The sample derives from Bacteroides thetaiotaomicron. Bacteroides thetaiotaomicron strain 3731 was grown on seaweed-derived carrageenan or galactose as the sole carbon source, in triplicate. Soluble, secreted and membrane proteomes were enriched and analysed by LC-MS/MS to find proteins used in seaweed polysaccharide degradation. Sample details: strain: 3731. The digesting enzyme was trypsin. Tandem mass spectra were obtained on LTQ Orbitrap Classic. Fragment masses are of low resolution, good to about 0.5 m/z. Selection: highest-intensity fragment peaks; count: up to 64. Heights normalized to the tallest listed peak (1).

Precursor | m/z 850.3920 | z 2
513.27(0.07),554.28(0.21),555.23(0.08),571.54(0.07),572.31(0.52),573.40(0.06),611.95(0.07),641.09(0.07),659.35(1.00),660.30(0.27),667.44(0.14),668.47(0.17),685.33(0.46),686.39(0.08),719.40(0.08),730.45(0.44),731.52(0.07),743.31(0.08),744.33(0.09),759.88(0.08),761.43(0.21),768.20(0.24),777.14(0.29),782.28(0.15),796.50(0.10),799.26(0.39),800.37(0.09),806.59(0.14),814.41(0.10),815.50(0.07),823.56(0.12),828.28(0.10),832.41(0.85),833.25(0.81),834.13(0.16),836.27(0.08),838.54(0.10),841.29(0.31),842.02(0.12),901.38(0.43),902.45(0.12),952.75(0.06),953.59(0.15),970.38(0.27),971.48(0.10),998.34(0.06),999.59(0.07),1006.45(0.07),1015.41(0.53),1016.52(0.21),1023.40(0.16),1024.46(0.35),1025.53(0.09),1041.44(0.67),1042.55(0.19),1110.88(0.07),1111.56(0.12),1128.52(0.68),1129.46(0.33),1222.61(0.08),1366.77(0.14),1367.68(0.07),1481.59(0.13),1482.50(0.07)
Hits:
1. ENTNILNGNAPDLDAE (90%)
PTMs: none; Molecular formula: C69H110N20O30; Precursor mass error: -0.1 ppm; Cleavages seen: 7 of 15; Protein match: Glucosamine-6-phosphate deaminase (nagB, Q8A094); Protein's organism: Bacteroides thetaiotaomicron; Precursor neutral mass: 1698.769 Da; Stretches of unproven order: E1-I5, G8-N9, P11-L13, A15-E16
Fragment matches:
| m/z | ion |
|---|---|
| 554.28 | b5-H2O |
| 572.31 | b5 |
| 573.40 | b5 M+1 |
| 659.35 | y6 |
| 660.30 | y6 M+1 |
| 667.44 | b6-H2O |
| 685.33 | b6 |
| 686.39 | b6 M+1 |
| 730.45 | y7 |
| 731.52 | y7 M+1 |
| 782.28 | b7-NH3 |
| 799.26 | b7 |
| 800.37 | b7 M+1 |
| 841.29 | precursor-H2O++ |
| 901.38 | y9 |
| 902.45 | y9 M+1 |
| 970.38 | b9 |
| 971.48 | b9 M+1 |
| 998.34 | y10-NH3 |
| 1015.41 | y10 |
| 1016.52 | y10 M+1 |
| 1023.40 | b10-H2O |
| 1024.46 | b10-NH3 |
| 1025.53 | b10-NH3 M+1 |
| 1041.44 | b10 |
| 1042.55 | b10 M+1 |
| 1111.56 | y11-NH3 |
| 1128.52 | y11 |
| 1129.46 | y11 M+1 |
| 1366.77 | b13 |
| 1367.68 | b13 M+1 |
| 1481.59 | b14 |
| 1482.50 | b14 M+1 |